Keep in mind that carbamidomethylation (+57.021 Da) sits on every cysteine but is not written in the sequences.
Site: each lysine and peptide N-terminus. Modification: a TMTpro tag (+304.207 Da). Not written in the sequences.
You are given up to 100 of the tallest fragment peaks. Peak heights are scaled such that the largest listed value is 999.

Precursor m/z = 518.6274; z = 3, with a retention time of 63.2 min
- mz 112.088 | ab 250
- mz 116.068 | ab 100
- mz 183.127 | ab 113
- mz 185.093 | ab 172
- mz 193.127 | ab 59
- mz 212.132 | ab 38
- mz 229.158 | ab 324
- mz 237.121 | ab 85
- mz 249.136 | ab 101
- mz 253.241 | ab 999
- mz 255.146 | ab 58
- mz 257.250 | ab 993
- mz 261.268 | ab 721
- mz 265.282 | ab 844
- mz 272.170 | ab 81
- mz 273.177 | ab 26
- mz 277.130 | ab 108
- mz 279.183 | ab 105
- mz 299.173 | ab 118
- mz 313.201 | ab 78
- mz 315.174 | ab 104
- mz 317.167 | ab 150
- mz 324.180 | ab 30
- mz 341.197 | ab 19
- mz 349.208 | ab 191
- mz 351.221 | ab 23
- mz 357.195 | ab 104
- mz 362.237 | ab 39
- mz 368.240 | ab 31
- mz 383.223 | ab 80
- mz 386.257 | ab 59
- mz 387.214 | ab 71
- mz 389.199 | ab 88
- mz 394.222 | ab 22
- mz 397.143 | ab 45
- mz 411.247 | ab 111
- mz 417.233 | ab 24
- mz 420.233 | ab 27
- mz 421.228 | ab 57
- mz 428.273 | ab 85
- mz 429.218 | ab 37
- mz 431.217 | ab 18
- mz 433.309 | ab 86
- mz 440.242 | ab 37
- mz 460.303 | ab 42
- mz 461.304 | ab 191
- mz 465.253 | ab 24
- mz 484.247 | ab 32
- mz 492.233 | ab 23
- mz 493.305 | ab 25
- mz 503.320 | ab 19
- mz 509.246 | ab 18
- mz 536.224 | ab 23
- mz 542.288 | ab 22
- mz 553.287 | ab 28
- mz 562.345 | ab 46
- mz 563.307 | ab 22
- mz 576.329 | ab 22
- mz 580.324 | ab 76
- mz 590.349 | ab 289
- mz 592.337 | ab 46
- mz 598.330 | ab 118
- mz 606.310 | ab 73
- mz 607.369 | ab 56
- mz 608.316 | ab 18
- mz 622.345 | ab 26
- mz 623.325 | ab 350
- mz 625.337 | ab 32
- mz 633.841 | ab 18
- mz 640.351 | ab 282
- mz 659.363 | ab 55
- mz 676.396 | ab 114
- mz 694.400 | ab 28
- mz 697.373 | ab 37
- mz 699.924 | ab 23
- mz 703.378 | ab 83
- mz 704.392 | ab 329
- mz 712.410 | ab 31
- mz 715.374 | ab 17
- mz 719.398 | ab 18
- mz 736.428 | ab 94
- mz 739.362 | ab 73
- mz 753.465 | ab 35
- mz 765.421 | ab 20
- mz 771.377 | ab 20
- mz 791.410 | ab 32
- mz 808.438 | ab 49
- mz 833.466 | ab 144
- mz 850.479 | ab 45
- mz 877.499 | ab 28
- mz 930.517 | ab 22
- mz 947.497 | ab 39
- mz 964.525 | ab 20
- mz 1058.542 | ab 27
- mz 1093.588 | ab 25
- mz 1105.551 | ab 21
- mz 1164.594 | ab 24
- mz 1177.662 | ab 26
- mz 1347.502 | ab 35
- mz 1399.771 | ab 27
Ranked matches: {"GVENPLPDRPR": "high, 99%"}
Modified residues: only the fixed ones; Calculated monoisotopic mass: 1552.8646 Da; Mass error: -2.7 ppm; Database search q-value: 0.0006; Protein: Serine/threonine-protein kinase PLK (Plk1, G3IN30); Taxon: Cricetulus griseus
Explained peaks: 112.088 -> imm(R-NH3); 255.146 -> y2-NH3; 272.170 -> y2; 362.237 -> b1; 411.247 -> y3-NH3; 417.233 -> y7-NH3^2+; 428.273 -> y3; 433.309 -> a2; 461.304 -> b2; 562.345 -> a3; 590.349 -> b3; 622.345 -> y5-H2O; 623.325 -> y5-NH3; 640.351 -> y5; 676.396 -> a4; 704.392 -> b4; 833.466 -> y7-NH3; 850.479 -> y7; 947.497 -> y8-NH3; 964.525 -> y8; 1093.588 -> y9

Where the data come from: Organism of origin: Cricetulus griseus. Experimental condition: run type: fraction series; strain: CHO-K1 GS; material: cells; extract: tryptic peptides, high pH reversed-phase fraction; fraction: fraction 2. Protease used: trypsin. Mass spectrometer used: timsTOF Pro.